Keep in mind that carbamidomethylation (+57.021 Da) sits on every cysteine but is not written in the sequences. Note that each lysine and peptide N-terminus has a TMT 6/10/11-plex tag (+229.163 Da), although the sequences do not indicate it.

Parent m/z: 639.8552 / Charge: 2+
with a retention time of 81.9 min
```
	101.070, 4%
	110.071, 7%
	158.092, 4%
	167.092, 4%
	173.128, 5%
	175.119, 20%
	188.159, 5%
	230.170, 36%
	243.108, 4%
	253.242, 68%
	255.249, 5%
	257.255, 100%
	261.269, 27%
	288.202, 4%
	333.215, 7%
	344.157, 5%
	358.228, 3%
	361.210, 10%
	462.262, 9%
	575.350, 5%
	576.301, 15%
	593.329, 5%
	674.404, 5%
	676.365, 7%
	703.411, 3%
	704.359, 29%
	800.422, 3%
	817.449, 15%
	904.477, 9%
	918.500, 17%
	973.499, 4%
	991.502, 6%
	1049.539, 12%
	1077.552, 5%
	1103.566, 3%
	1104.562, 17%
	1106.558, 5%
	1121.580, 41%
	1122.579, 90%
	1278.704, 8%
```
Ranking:
- MTIQNRMR (near certain, 98%)
PTMs: only the fixed ones; Chemical formula: C49[13C]4H96N17[15N]O14S2; Matched intensity: 29%; Backbone bonds with an ion: 6 of 7; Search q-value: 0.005; Protein: CD109 antigen (MGAL_10B009140, A0A8B6GYA0); Position in protein: 1513-1520; Protein's organism: Mytilus galloprovincialis; Precursor neutral mass: 1277.696 Da; Termini: one end was not made by the enzyme
Ion assignments: imm(Q) = 101.070, y1-NH3 = 158.092, y1 = 175.119, intact tag = 230.170, a1 = 333.215, b1 = 361.210, b2 = 462.262, b3 = 575.350, y4 = 576.301, b4 = 703.411, y5 = 704.359, b5-NH3 = 800.422, b5 = 817.449, y7 = 918.500, parent = 1278.704

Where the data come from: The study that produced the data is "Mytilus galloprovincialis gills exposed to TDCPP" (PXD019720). The sample analysed here came from Mytilus galloprovincialis. For digestion, trypsin was used. MS used: LTQ Orbitrap Elite.